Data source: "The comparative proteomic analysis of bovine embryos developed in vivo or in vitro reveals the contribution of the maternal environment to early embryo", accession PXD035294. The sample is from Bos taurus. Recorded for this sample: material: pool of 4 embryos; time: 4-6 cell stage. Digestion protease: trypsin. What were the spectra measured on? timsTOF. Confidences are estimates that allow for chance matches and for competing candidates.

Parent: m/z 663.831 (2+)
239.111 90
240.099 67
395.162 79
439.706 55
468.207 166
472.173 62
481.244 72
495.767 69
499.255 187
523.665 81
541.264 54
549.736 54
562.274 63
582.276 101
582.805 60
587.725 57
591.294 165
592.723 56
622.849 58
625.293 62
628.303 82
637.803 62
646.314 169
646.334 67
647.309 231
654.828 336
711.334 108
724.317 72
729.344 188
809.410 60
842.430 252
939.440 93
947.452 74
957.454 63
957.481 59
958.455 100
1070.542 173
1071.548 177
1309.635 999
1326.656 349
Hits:
  QQLDLTEHQSK, probability 99%
Mods: none | Theoretical neutral mass: 1325.6575 Da | Explained intensity: 53% | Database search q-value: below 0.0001 | Source protein: Golgin A3 (GOLGA3, A0AAA9SFD3) | Protein positions: 1294-1304 | Measured neutral mass: 1325.647 Da | Order not shown by the fragments: H8-K11
Peak annotations:
499.255	y_4
628.303	y_5 +E
729.344	y_6 +T
842.430	y_7 +L
957.454	y_8 +D
1070.542	y_9 +L
481.244	y_4-H2O
711.334	y_6-H2O
939.440	y_8-H2O
591.294	y_10-NH3++
239.111	b_2-H2O
240.099	b_2-NH3
468.207	b_4-NH3
947.452	b_8-H2O
582.276	b_10-NH3++
654.828	precursor-H2O++
1326.656	precursor
395.162	int EHQ
1071.548	y_9 isotope